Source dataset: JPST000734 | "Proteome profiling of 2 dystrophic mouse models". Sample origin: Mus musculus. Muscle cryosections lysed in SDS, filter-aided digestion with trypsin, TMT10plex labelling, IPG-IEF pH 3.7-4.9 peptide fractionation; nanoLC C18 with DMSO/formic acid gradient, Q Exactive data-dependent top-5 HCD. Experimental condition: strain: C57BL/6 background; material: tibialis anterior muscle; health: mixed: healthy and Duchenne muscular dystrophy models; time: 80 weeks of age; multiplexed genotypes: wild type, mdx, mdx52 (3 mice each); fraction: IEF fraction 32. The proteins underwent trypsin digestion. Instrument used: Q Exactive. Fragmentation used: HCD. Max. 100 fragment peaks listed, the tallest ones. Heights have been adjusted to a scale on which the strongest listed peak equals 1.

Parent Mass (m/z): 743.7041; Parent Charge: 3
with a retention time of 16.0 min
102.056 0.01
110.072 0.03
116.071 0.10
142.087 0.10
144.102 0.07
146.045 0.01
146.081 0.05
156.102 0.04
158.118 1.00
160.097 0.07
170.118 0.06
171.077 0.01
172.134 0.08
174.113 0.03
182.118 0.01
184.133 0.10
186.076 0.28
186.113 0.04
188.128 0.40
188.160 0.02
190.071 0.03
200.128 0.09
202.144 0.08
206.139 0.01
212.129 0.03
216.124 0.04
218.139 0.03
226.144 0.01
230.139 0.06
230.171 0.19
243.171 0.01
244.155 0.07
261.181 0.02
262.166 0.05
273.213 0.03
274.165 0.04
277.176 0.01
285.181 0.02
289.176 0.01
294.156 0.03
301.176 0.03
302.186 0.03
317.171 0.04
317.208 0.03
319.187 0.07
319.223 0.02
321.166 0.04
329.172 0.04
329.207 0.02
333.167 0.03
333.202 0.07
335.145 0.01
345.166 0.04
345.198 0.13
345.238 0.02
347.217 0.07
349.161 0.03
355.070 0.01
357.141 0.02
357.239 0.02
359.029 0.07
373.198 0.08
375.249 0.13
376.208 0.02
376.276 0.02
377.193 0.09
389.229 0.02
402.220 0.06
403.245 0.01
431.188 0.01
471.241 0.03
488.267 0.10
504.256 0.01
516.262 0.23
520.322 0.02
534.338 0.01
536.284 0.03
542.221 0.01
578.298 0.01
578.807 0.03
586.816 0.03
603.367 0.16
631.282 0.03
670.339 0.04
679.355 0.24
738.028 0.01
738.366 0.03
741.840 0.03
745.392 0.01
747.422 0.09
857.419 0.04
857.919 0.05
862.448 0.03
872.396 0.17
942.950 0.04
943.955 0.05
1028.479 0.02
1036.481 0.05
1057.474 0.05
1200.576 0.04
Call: (+229.16)-DGNPGSDGQPGRDGSP(+15.99)GGK(+229.16), 70%; alternatively other, 30%
Measured neutral mass: 2228.090 Da
Identified fragments: 679.355 -> y12++ | 516.262 -> b3+ | 230.171 -> cleaved tag | 872.396 -> b7+ | 603.367 -> y4+ | 345.198 -> b1+ | 488.267 -> a3+ | 747.422 -> y6+ | 402.220 -> b2+ | 857.919 -> y16++ M+1 | 1057.474 -> b9+ | 942.950 -> y18++ | 857.419 -> y16++ | 670.339 -> b5+ | 741.840 -> b13++ | 586.816 -> y10++ | 738.366 -> precursor-NH3+++ M+1 | 862.448 -> y7+ | 302.186 -> y4++ | 376.276 -> y1+ | 357.141 -> PGSD internal | 578.298 -> y10-NH3++ | 738.028 -> precursor-NH3+++ | 542.221 -> PGSDGQ internal